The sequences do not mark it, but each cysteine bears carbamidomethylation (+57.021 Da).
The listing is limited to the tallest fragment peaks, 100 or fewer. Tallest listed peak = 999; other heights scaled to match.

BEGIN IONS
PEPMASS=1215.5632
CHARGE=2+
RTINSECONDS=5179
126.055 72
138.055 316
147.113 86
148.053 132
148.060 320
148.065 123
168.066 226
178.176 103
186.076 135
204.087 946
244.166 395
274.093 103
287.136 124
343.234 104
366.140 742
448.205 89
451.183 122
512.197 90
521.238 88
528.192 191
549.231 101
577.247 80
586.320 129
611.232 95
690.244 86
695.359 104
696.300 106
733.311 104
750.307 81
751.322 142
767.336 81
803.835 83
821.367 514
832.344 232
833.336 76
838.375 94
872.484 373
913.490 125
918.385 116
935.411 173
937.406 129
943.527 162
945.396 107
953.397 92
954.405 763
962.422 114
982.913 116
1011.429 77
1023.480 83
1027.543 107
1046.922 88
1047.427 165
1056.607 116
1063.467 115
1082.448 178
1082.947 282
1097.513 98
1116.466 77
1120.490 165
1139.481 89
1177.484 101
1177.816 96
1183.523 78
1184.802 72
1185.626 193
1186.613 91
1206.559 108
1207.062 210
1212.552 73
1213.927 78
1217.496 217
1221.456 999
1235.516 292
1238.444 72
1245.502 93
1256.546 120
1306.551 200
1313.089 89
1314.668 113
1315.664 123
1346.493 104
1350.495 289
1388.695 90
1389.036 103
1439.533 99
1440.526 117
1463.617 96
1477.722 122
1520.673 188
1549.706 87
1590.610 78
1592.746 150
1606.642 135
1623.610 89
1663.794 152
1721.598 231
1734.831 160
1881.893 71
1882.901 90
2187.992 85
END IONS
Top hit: ANAEYFAADYESAEQALNEVPK
Conf.: 99%
Formula: C107H156N26O39 | Calculated monoisotopic mass: 2429.1023 Da | Mass error: +3.9 ppm | Matched intensity: 16% | Measured neutral mass: 2429.112 Da | Cleavage: one end was not made by the enzyme
Fragment matches:
147.113: y1
244.166: y2
343.234: y3
521.238: a5
549.231: b5
586.320: y5
696.300: b6
750.307: b7-NH3
767.336: b7
838.375: b8
953.397: b9
1027.543: y9
1116.466: b10
1206.559: p-H2O 2+
1207.062: p-H2O 2+ isotope
1245.502: b11
1477.722: y13
1592.746: y14
1663.794: y15
1734.831: y16
1881.893: y17
1882.901: y17 isotope

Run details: Proteins were digested with trypsin. Instrument = Orbitrap Fusion Lumos; fragmentation = HCD.